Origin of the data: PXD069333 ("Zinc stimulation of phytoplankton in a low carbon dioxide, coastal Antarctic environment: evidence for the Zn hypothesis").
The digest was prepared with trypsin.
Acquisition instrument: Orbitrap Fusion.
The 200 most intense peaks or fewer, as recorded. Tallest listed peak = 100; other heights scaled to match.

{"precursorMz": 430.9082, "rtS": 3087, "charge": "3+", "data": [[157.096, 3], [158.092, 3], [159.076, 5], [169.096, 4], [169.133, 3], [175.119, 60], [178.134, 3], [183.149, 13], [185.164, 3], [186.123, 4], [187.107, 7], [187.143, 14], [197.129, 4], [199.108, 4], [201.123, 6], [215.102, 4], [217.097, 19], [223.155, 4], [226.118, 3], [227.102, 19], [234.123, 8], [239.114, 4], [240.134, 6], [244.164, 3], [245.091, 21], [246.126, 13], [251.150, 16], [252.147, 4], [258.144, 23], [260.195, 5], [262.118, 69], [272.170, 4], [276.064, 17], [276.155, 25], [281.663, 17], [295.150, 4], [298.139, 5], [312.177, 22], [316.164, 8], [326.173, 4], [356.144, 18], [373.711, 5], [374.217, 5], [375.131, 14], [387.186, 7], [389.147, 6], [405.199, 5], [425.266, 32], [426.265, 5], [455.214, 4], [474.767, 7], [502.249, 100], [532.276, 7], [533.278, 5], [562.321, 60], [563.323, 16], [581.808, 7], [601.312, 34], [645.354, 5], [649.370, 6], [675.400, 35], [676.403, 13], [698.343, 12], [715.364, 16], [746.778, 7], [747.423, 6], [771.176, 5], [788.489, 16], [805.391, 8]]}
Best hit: KVDC[Carbamidomethyl]ILHLHR
Chance of being right: 99%
Not ruled out: -
Mods: carbamidomethylation on C4 | Molecular formula: C56H95N19O14S | Error: +0.1 ppm | Matched intensity: 35% | Bonds covered: 9 of 9
Assignments:
158.092  y1-17
175.119  y1
281.663  y4^2
295.150  y2-17
312.177  y2
326.173  b3-17
375.131  VDC[Carbamidomethyl] internal
389.147  DC[Carbamidomethyl]I internal
425.266  y3
426.265  y3 isotope
474.767  y7^2
532.276  y8^2
562.321  y4
563.323  y4 isotope
581.808  y9^2
675.400  y5
676.403  y5 isotope
788.489  y6